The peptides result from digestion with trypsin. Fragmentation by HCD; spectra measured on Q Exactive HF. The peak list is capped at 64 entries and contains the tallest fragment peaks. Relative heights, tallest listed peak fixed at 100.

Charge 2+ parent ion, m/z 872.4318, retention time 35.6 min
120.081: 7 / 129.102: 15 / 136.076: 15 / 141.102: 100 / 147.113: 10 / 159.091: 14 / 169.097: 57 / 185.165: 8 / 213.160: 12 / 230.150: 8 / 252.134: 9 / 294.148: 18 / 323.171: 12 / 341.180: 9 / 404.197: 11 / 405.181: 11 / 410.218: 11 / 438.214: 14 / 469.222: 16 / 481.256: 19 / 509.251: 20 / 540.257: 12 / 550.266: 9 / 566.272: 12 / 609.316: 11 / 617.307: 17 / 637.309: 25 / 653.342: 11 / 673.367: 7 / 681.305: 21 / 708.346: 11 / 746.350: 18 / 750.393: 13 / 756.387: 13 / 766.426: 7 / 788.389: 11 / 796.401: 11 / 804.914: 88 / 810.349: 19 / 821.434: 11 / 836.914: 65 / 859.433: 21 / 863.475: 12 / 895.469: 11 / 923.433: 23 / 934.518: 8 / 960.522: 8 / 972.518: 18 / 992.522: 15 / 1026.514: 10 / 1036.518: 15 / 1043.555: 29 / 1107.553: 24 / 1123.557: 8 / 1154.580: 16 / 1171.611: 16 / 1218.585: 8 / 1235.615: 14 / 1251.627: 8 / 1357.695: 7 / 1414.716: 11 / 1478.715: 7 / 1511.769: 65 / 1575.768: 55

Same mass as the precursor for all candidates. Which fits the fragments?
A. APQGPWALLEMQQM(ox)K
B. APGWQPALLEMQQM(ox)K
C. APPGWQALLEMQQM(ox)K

Chosen: C (APPGWQALLEMQQM(ox)K).

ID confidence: secure, 99%
Ions assigned: a2 at 141.102 | y14-CH4SO++ at 804.914 | y14++ at 836.914 | y13-CH4SO at 1511.769 | b2 at 169.097 | y13 at 1575.768 | y9-CH4SO at 1043.555 | b6 at 637.309 | y9 at 1107.553 | y7 at 923.433 | y5 at 681.305 | y7-CH4SO at 859.433 | b5 at 509.251 | a5 at 481.256 | y6 at 810.349 | y6-CH4SO at 746.350 | y8-CH4SO at 972.518 | y2 at 294.148 | y5-CH4SO at 617.307 | y10-CH4SO at 1171.611 | internal-PGWQ at 469.222 | y1-H2O at 129.102 | y8 at 1036.518 | internal-PPGW at 438.214 | y10 at 1235.615 | immonium W at 159.091 | y13-CH4SO++ at 756.387 | b4 at 323.171 | internal-PGWQA at 540.257 | internal-PPGWQ at 566.272 | b8 at 821.434 | internal-PGWQAL at 653.342 | a6 at 609.316 | y12-CH4SO at 1414.716 | y3-H2O at 404.197 | b7 at 708.346 | y3-NH3 at 405.181 | y13++ at 788.389 | y1 at 147.113 | internal-PPG at 252.134 | y4 at 550.266 | y2-CH4SO at 230.150 | y10-NH3 at 1218.585 | b9 at 934.518 | y12 at 1478.715 | y11-CH4SO at 1357.695